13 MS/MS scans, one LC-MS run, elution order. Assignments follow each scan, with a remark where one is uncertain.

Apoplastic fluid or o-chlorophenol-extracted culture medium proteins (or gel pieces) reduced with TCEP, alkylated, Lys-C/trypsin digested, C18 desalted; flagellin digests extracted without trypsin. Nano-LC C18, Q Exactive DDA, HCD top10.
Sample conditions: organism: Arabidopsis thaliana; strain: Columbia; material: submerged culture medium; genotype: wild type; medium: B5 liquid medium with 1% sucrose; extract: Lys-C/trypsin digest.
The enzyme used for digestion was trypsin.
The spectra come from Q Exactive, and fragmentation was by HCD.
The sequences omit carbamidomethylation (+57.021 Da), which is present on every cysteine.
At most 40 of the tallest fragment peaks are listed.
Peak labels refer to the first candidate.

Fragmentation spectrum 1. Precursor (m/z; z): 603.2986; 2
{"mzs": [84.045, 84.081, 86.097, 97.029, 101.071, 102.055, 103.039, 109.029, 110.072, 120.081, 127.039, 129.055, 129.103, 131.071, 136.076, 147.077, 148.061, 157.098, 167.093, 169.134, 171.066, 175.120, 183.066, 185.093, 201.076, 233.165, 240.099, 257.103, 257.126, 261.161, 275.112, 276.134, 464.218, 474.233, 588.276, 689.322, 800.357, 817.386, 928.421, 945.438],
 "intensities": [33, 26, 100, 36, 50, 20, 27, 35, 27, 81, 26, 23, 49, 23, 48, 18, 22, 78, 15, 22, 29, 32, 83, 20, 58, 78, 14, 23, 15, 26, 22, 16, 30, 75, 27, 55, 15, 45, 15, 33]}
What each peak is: 175.120 (y(1) +R) | 474.233 (y(4) +PSD) | 588.276 (y(5) +N) | 689.322 (y(6) +T) | 817.386 (y(7) +Q) | 945.438 (y(8) +Q) | 261.161 (b(2) +LF) | 800.357 (y(7)-NH3) | 928.421 (y(8)-NH3) | 464.218 (y(8)-H2O 2+) | 233.165 (a(2)) | 157.098 (int(PS-CO)) | 185.093 (int(PS)) | 257.126 (int(QQ)) | 276.134 (int(FQ)) | 84.045 (Imm-Q-NH3) | 86.097 (Imm-L/I) | 101.071 (Imm-Q) | 120.081 (Imm-F)
Peptide call: LFQQTNPSDR
Reliability: firm
Calculated monoisotopic mass: 1204.5836 Da
Mass error: -0.8 ppm
Matched intensity: 56%
Bonds covered: 6 of 9
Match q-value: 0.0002
Observed mass: 1204.583 Da

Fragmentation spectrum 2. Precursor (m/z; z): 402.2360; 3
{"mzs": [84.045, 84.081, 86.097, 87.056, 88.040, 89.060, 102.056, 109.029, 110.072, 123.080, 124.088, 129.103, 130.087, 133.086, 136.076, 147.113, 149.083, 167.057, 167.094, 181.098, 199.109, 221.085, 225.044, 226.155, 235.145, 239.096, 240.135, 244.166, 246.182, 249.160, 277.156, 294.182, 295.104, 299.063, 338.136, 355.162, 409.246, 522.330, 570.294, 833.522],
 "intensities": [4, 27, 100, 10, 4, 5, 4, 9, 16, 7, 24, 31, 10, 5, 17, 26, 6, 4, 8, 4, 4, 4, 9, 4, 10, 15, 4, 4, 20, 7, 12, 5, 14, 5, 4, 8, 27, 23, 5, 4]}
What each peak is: 147.113 (y(1) +K) | 246.182 (y(2) +V) | 409.246 (y(3) +Y) | 522.330 (y(4) +I) | 833.522 (y(7) +PTI) | 570.294 (b(5)) | 129.103 (y(1)-H2O) | 130.087 (y(1)-NH3) | 355.162 (b(3)-NH3) | 87.056 (a(1)) | 181.098 (int(PT-H2O)) | 199.109 (int(PT)) | 226.155 (int(KP)) | 249.160 (int(IY-CO)) | 277.156 (int(IY)) | 84.045 (Imm-E-H2O) | 84.081 (Imm-K-NH3) | 86.097 (Imm-L/I) | 102.056 (Imm-E) | 136.076 (Imm-Y)
Peptide call: NEKPTIIYVK
Reliability: firm
Calculated monoisotopic mass: 1203.6863 Da
Mass error: -0.1 ppm
Matched intensity: 69%
Bonds covered: 6 of 9
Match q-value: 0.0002
Observed mass: 1203.686 Da

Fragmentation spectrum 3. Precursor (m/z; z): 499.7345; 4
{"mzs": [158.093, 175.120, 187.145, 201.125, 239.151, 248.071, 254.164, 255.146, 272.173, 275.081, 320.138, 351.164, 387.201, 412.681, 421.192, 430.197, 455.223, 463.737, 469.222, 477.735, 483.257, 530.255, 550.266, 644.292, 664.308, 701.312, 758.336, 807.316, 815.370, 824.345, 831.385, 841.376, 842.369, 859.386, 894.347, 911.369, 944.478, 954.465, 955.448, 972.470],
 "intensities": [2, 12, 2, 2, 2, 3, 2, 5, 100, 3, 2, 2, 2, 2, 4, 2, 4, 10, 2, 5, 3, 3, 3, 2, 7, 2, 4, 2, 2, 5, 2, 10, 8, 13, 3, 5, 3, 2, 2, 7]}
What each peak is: 175.120 (y(1) +R) | 272.173 (y(2) +P) | 387.201 (y(3) +D) | 550.266 (y(4) +Y) | 664.308 (y(5) +N) | 824.345 (y(6) +C) | 911.369 (y(7) +S) | 530.255 (b(4)) | 644.292 (b(5) +N) | 701.312 (b(6) +G) | 351.164 (b(6) 2+) | 758.336 (b(7) +G) | 859.386 (b(8) +T) | 430.197 (b(8) 2+) | 972.470 (b(9) +I) | 158.093 (y(1)-NH3) | 254.164 (y(2)-H2O) | 255.146 (y(2)-NH3) | 807.316 (y(6)-NH3) | 894.347 (y(7)-NH3) | 239.151 (b(2)-NH3) | 841.376 (b(8)-H2O) | 842.369 (b(8)-NH3) | 421.192 (b(8)-H2O 2+) | 954.465 (b(9)-H2O) | 955.448 (b(9)-NH3) | 477.735 (b(9)-H2O 2+) | 944.478 (a(9)) | 201.125 (int(IS)) | 248.071 (int(SC)) | 275.081 (int(CN))
Peptide call: VRCNNGGTIISCNYDPR
Reliability: firm
Calculated monoisotopic mass: 1994.9051 Da
Mass error: +1.9 ppm
Matched intensity: 89%
Bonds covered: 13 of 16
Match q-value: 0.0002
Observed mass: 1994.909 Da

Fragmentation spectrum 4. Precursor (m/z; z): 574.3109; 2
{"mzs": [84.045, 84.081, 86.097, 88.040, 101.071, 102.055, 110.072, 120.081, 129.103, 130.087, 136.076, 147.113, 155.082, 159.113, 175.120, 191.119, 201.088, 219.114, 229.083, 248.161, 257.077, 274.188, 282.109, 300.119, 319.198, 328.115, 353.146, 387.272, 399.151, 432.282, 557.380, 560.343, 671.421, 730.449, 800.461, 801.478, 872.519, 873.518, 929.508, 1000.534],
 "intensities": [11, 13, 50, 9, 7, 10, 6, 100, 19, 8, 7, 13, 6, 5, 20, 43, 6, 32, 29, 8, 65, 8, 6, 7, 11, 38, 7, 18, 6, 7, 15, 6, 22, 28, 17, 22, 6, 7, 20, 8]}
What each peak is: 175.120 (y(1) +R) | 274.188 (y(2) +V) | 387.272 (y(3) +L) | 557.380 (y(5) +GI) | 671.421 (y(6) +N) | 800.461 (y(7) +E) | 929.508 (y(8) +E) | 1000.534 (y(9) +A) | 219.114 (b(2) +FA) | 191.119 (a(2)) | 201.088 (int(AE)) | 84.045 (Imm-E-H2O) | 86.097 (Imm-L/I) | 102.055 (Imm-E) | 120.081 (Imm-F)
Peptide call: FAEENGILVR
Reliability: firm
Calculated monoisotopic mass: 1146.6033 Da
Mass error: +3.4 ppm
Matched intensity: 52%
Bonds covered: 8 of 9
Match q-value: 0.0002
Observed mass: 1146.607 Da

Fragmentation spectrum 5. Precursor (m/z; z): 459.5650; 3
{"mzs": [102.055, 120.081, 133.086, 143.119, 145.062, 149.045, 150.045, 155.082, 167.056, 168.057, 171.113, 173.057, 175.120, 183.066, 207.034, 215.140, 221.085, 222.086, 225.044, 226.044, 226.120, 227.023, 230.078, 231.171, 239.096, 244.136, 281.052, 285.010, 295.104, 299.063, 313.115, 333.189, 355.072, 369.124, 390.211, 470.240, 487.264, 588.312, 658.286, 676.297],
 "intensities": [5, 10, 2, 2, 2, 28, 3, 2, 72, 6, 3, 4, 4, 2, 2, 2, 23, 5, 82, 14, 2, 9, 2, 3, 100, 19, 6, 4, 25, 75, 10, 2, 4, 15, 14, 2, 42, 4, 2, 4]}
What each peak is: 175.120 (y(1) +R) | 333.189 (y(3) +AS) | 390.211 (y(4) +G) | 487.264 (y(5) +P) | 244.136 (y(5) 2+) | 588.312 (y(6) +T) | 171.113 (b(2) +LG) | 676.297 (b(7)) | 470.240 (y(5)-NH3) | 658.286 (b(7)-H2O) | 143.119 (a(2)) | 102.055 (Imm-E) | 120.081 (Imm-F)
Peptide call: LGDGGFELTPGASR
Reliability: firm
Calculated monoisotopic mass: 1375.6732 Da
Mass error: -0.0 ppm
Matched intensity: 18%
Bonds covered: 7 of 13
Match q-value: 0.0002
Observed mass: 1375.673 Da

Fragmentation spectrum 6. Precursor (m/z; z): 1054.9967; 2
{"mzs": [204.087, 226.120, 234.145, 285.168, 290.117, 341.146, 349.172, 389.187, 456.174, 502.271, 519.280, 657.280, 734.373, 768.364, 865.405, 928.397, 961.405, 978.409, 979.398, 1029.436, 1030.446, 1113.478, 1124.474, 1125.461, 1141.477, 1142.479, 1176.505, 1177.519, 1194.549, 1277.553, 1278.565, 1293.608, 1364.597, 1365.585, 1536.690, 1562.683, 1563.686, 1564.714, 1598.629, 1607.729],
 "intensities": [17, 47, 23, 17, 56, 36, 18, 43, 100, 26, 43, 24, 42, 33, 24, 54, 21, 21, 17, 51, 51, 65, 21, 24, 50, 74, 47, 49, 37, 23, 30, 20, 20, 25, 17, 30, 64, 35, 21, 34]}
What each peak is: 234.145 (y(2) +SK) | 349.172 (y(3) +D) | 519.280 (y(5) +GI) | 734.373 (y(7) +SQ) | 865.405 (y(8) +M) | 1194.549 (y(11) +NSQ) | 1293.608 (y(12) +V) | 1536.690 (y(14) +DQ) | 1607.729 (y(15) +A) | 290.117 (b(3) +AAM[+15.9949]) | 389.187 (b(4) +V) | 502.271 (b(5) +L) | 1177.519 (y(11)-NH3) | 226.120 (b(3)-CH4SO)
Peptide call: AAM[+15.9949]VLADQVNSQMSQGIDSK
Reliability: firm
Calculated monoisotopic mass: 2107.9878 Da
Mass error: -4.2 ppm
Matched intensity: 33%
Bonds covered: 11 of 19
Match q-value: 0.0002
Observed mass: 2107.979 Da
Probable co-eluting peptide: QRCPDAYSYPQDDPTSTFTCTNTNYR [z=3] - 285.168 (b(2)) | 657.280 (b(5)) | 768.364 (y(6)) | 928.397 (y(7)) | 978.409 (b(8)) | 1029.436 (y(8)) | 1141.477 (b(9)) | 1176.505 (y(9)) | 1277.553 (y(10)) | 1364.597 (y(11)) | 1562.683 (y(13))

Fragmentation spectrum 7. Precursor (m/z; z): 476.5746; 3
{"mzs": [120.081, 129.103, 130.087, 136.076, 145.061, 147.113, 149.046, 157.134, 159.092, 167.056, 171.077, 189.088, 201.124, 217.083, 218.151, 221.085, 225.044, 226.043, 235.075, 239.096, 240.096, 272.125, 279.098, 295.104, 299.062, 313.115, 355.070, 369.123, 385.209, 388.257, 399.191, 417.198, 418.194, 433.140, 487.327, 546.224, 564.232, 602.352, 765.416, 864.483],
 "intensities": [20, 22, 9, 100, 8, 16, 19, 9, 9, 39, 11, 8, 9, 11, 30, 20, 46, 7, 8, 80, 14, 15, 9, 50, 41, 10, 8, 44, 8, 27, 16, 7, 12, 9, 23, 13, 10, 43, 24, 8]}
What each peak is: 147.113 (y(1) +K) | 218.151 (y(2) +A) | 388.257 (y(4) +GL) | 487.327 (y(5) +V) | 602.352 (y(6) +D) | 765.416 (y(7) +Y) | 864.483 (y(8) +V) | 217.083 (b(2) +TD) | 417.198 (b(4) +LS) | 564.232 (b(5) +M[+15.9949]) | 129.103 (y(1)-H2O) | 130.087 (y(1)-NH3) | 201.124 (y(2)-NH3) | 399.191 (b(4)-H2O) | 546.224 (b(5)-H2O) | 189.088 (a(2)) | 235.075 (int(SM[+15.9949])) | 272.125 (int(DVG)) | 279.098 (int(YD)) | 385.209 (int(DVGL)) | 136.076 (Imm-Y)
Peptide call: TDLSM[+15.9949]VYDVGLAK
Reliability: firm
Calculated monoisotopic mass: 1426.7014 Da
Mass error: +0.4 ppm
Matched intensity: 48%
Bonds covered: 9 of 12
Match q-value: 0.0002
Observed mass: 1426.702 Da

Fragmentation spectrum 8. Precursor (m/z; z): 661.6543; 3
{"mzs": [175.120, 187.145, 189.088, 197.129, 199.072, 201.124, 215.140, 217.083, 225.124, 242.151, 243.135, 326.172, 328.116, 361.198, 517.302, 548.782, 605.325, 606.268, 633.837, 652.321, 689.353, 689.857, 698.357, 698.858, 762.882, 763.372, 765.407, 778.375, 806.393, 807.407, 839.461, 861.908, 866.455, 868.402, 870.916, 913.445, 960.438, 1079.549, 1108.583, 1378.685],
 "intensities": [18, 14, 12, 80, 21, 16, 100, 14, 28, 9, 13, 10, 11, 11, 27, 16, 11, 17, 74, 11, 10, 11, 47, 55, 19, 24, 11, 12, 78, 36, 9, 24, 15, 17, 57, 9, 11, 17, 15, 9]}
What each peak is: 175.120 (y(1) +R) | 361.198 (y(2) +W) | 517.302 (y(3) +R) | 548.782 (y(8) 2+) | 605.325 (y(9) 2+ +L) | 633.837 (y(10) 2+ +G) | 698.357 (y(11) 2+ +E) | 762.882 (y(12) 2+ +E) | 806.393 (y(13) 2+ +S) | 870.916 (y(14) 2+ +E) | 243.135 (b(2) +EI) | 1378.685 (y(11)-NH3) | 689.353 (y(11)-H2O 2+) | 861.908 (y(14)-H2O 2+) | 225.124 (b(2)-H2O) | 215.140 (a(2)) | 189.088 (int(ST)) | 199.072 (int(ES-H2O)) | 201.124 (int(LS)) | 217.083 (int(ES)) | 689.857 (y(11)-H2O 2+ isotope) | 698.858 (y(11) 2+ isotope)
Peptide call: EIESEEGLSTLYDRWR
Reliability: firm
Calculated monoisotopic mass: 1981.9381 Da
Mass error: +1.5 ppm
Matched intensity: 67%
Bonds covered: 10 of 15
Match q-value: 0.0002
Observed mass: 1981.941 Da

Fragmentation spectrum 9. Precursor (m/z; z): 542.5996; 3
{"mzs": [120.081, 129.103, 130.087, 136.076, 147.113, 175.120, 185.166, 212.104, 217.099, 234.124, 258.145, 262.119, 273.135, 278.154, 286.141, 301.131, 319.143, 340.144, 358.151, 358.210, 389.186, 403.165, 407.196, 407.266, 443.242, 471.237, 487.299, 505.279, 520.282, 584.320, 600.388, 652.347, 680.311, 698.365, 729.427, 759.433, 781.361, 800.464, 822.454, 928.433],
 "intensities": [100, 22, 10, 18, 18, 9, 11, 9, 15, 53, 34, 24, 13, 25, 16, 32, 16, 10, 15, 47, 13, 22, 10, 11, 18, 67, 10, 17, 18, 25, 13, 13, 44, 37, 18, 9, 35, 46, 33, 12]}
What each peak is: 147.113 (y(1) +K) | 278.154 (y(2) +M) | 407.196 (y(3) +E) | 520.282 (y(4) +L) | 680.311 (y(5) +C) | 781.361 (y(6) +T) | 928.433 (y(7) +F) | 301.131 (b(2) +HY) | 358.151 (b(3) +G) | 471.237 (b(4) +I) | 584.320 (b(5) +L) | 698.365 (b(6) +N) | 129.103 (y(1)-H2O) | 130.087 (y(1)-NH3) | 389.186 (y(3)-H2O) | 340.144 (b(3)-H2O) | 273.135 (a(2)) | 443.242 (a(4)) | 403.165 (int(CLE)) | 120.081 (Imm-F) | 136.076 (Imm-Y)
Peptide call: HYGILNFTCLEMK
Reliability: firm
Calculated monoisotopic mass: 1624.7742 Da
Mass error: +1.7 ppm
Matched intensity: 58%
Bonds covered: 11 of 12
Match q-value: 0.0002
Observed mass: 1624.777 Da
Probable co-eluting peptide: NFGLFFPNK [z=2] - 262.119 (b(2)) | 319.143 (b(3)) | 358.210 (y(3)) | 505.279 (y(4)) | 652.347 (y(5)) | 822.454 (y(7))

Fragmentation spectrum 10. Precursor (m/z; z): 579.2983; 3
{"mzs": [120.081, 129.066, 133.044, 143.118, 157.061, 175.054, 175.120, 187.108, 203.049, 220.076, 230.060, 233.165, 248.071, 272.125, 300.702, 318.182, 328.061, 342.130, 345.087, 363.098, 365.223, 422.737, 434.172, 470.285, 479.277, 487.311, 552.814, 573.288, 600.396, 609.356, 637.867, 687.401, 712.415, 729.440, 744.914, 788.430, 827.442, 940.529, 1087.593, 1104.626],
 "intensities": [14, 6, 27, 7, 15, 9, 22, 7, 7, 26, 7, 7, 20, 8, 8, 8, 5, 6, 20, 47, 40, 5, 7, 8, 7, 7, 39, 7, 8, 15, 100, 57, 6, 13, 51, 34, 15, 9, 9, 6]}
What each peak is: 175.120 (y(1) +R) | 487.311 (y(4) +GVR) | 600.396 (y(5) +L) | 300.702 (y(5) 2+) | 729.440 (y(6) +E) | 365.223 (y(6) 2+) | 422.737 (y(7) 2+ +D) | 479.277 (y(8) 2+ +I) | 1104.626 (y(9) +F) | 552.814 (y(9) 2+) | 609.356 (y(10) 2+ +I) | 637.867 (y(11) 2+ +G) | 687.401 (y(12) 2+ +V) | 744.914 (y(13) 2+ +D) | 788.430 (y(14) 2+ +S) | 248.071 (b(2) +CS) | 363.098 (b(3) +D) | 470.285 (y(4)-NH3) | 712.415 (y(6)-NH3) | 827.442 (y(7)-NH3) | 940.529 (y(8)-NH3) | 1087.593 (y(9)-NH3) | 230.060 (b(2)-H2O) | 345.087 (b(3)-H2O) | 133.044 (a(1)) | 220.076 (a(2)) | 272.125 (int(DVG)) | 318.182 (int(GIF)) | 120.081 (Imm-F)
Peptide call: CSDVGIFIDELGVRR
Reliability: firm
Calculated monoisotopic mass: 1734.8723 Da
Mass error: +0.4 ppm
Matched intensity: 88%
Bonds covered: 12 of 14
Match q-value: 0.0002
Observed mass: 1734.873 Da

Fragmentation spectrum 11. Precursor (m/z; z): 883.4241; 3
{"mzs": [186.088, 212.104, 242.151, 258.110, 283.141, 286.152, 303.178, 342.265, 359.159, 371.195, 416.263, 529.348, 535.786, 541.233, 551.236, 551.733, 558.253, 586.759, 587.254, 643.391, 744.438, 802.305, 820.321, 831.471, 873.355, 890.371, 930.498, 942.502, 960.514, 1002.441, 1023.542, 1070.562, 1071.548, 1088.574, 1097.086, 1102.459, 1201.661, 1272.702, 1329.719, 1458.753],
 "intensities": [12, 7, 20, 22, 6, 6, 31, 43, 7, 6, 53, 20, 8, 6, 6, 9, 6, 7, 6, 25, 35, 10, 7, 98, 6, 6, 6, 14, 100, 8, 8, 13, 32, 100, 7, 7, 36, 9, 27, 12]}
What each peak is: 303.178 (y(2) +QR) | 416.263 (y(3) +L) | 529.348 (y(4) +I) | 643.391 (y(5) +N) | 744.438 (y(6) +T) | 831.471 (y(7) +S) | 960.514 (y(8) +E) | 1088.574 (y(9) +Q) | 1201.661 (y(10) +L) | 1272.702 (y(11) +A) | 1329.719 (y(12) +G) | 1458.753 (y(13) +E) | 186.088 (b(2) +NA) | 890.371 (b(9)) | 286.152 (y(2)-NH3) | 942.502 (y(8)-H2O) | 1070.562 (y(9)-H2O) | 1071.548 (y(9)-NH3) | 535.786 (y(9)-H2O 2+) | 802.305 (b(8)-NH3) | 1102.459 (b(11)-NH3) | 242.151 (int(LQ)) | 258.110 (int(QE)) | 359.159 (int(TAEG)) | 371.195 (int(LQE))
Peptide call: NANDGM[+15.9949]SLAQTAEGALQESTNILQR
Reliability: firm
Calculated monoisotopic mass: 2647.2508 Da
Mass error: -0.1 ppm
Matched intensity: 84%
Bonds covered: 14 of 24
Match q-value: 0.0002
Observed mass: 2647.250 Da

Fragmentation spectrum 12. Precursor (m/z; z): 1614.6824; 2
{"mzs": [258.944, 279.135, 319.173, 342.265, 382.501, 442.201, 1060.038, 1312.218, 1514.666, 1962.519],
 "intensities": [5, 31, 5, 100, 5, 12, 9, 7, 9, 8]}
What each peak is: 279.135 (y(2) +PY) | 442.201 (y(3) +Y)
Peptide call: VQCTNTWWFVSCNYNSPGNWVGEYPY
Reliability: tentative
Observed mass: 3227.350 Da

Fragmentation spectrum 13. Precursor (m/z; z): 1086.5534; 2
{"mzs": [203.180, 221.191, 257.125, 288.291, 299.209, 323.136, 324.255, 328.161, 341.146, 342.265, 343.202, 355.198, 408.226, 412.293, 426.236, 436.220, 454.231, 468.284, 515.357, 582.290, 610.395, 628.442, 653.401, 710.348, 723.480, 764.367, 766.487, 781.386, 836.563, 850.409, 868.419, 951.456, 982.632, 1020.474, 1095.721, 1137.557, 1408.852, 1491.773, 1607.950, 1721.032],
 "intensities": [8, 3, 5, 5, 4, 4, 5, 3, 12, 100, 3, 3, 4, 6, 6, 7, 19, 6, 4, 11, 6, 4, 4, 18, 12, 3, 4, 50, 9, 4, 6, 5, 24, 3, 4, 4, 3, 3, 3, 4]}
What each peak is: -
Peptide call: GYQNLFDALLDVVYSAVER
Reliability: tentative
Runners-up: IFFICLTRFYTEVFGMK - speculative
More than one sequence is compatible with the scan.
Observed mass: 2171.092 Da